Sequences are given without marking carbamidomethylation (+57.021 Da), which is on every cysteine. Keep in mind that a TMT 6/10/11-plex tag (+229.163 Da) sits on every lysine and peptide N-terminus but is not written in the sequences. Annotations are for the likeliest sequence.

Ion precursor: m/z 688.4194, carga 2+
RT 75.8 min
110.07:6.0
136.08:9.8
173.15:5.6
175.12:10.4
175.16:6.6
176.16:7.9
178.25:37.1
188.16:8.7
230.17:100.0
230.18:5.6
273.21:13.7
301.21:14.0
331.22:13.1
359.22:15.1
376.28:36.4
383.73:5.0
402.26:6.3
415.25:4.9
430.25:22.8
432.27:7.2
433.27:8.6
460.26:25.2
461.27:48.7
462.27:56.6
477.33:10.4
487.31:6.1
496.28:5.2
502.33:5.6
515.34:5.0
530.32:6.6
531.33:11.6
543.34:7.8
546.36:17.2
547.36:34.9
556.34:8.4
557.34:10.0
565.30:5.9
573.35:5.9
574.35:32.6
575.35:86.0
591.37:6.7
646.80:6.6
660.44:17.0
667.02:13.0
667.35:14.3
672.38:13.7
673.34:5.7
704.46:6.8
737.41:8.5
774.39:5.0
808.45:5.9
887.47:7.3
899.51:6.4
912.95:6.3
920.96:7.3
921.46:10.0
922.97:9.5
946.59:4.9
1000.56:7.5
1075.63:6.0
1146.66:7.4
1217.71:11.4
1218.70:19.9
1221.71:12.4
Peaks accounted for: y1 = 376.28, y2 = 477.33, y3 = 591.37, y4 = 704.46, y6 = 946.59, y7 = 1075.63, b1 = 301.21, b2 = 430.25, b3 = 543.34, b4 = 672.38, b6 = 899.51, b7 = 1000.56, y3-NH3 = 574.35, a1 = 273.21, a2 = 402.26, a3 = 515.34, cleaved tag = 230.17
Suggested sequence: AEIELNTK [99%]
PTMs: only the fixed ones
Theoretical neutral mass: 1374.8124 Da
Precursor error: +8.6 ppm
Share of listed intensity explained: 32%
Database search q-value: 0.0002
Species: Desulfitobacterium hafniense
Stretches of unproven order: none

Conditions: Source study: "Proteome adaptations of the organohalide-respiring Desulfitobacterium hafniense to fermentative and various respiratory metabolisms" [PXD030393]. Sample source (organism): Desulfitobacterium hafniense DCB-2. The sample: strain: DCB-2; material: cells; extract: OFF-Gel peptide fraction; fraction: 02. Cleaved with trypsin. Spectra were acquired by HCD fragmentation; the instrument was Orbitrap Fusion Lumos.